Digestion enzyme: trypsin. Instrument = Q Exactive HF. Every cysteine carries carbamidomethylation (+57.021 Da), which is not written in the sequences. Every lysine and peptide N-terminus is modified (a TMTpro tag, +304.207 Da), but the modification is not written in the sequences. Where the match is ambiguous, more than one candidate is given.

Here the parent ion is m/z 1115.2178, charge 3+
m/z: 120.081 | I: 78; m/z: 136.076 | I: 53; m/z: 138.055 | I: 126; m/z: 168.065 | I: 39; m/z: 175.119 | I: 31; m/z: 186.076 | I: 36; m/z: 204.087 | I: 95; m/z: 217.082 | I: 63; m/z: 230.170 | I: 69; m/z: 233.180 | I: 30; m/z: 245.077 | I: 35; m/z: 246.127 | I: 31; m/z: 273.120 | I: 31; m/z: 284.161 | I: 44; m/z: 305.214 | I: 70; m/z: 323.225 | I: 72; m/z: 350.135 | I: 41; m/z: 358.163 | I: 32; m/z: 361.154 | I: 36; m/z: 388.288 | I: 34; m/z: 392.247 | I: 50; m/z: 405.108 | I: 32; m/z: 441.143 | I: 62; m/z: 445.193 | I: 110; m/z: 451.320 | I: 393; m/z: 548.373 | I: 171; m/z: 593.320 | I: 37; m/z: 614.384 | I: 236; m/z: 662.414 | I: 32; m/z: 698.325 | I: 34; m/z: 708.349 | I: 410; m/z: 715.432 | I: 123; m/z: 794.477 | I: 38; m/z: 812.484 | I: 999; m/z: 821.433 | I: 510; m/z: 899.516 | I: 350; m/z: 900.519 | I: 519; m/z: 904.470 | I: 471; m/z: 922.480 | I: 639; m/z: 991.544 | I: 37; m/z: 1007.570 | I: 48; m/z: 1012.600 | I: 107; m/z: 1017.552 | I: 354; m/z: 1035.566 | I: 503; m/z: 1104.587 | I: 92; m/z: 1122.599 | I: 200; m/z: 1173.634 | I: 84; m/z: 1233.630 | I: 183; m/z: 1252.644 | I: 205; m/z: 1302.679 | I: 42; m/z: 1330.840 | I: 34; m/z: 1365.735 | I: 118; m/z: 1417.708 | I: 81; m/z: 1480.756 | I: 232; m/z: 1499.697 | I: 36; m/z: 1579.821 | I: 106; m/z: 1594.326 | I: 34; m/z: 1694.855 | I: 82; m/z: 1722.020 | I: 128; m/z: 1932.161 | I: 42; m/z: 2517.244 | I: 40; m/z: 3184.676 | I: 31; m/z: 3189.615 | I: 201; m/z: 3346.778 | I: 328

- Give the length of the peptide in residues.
  Number of residues: 24.

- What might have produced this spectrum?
  SNSDITISELDVDSFDECISPTYK (99%)

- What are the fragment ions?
  812.484  y4
922.480  b6
821.433  b5
1035.566  b7
904.470  b6-H2O
708.349  b4
451.320  y1
1017.552  b7-H2O
899.516  y5
614.384  y2
1122.599  b8
1233.630  b9-H2O
715.432  y3
445.193  int SELD
1012.600  y6
1104.587  b8-H2O
120.081  imm(F)
305.214  whole tag
217.082  int SE
136.076  imm(Y)
392.247  b1
1007.570  a7
350.135  int DSF
794.477  y4-H2O
593.320  b3
361.154  int CIS
245.077  int DE
405.108  int DEC
358.163  int ELD

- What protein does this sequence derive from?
  Signal-induced proliferation-associated 1-like protein 1 (Sipa1l1, O35412), residues 174 to 197 (not unique: other genes encoding it, 1).